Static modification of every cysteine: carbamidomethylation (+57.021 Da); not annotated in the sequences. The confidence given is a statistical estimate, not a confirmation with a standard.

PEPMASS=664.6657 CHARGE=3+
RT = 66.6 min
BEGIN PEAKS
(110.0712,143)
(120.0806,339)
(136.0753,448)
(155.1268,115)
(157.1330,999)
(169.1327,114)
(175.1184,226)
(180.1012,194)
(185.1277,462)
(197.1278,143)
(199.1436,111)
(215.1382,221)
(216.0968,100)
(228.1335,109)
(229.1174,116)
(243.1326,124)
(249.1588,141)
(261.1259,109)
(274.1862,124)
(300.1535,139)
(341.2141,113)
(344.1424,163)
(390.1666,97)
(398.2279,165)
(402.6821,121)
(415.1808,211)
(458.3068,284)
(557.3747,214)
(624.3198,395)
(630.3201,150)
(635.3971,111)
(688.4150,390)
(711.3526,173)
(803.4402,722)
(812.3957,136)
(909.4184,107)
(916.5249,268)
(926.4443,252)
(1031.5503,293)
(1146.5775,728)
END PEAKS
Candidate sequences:
#1 IM[Oxidation]EFTTTLLNTSPEGWK[Label:13C(6)15N(2)] | 99%
Mods: oxidation on M2 and a heavy SILAC label on K17; Precursor error: -2.4 ppm; Matched intensity: 21%; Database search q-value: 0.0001; From protein: DNA-dependent protein kinase catalytic subunit (PRKDC, P78527); Position in protein: 1341-1357; Observed mass: 1990.975 Da; Stretches of unproven order: I1-M2, F4-L9, P13-E14, G15-W16
Annotation:
- imm(F), 120.0806
- y1, 155.1268
- b2-CH4SO, 197.1278
- b2, 261.1259
- b3, 390.1666
- y3, 398.2279
- y5, 624.3198
- y6, 711.3526
- y7, 812.3957
- y8-NH3, 909.4184
- y8, 926.4443

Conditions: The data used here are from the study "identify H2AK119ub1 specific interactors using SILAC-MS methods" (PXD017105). The sample analysed here came from Homo sapiens. Sample details: strain: HEK293T; material: nuclear extract pull-down; extract: mononucleosome pull-down, in-gel digest; bait: H2AK119ub1 mononucleosome and unmodified H2A mononucleosome mixed. Peptides were produced with trypsin as the protease. The fragmentation method was HCD, and the measurements were made on Q Exactive.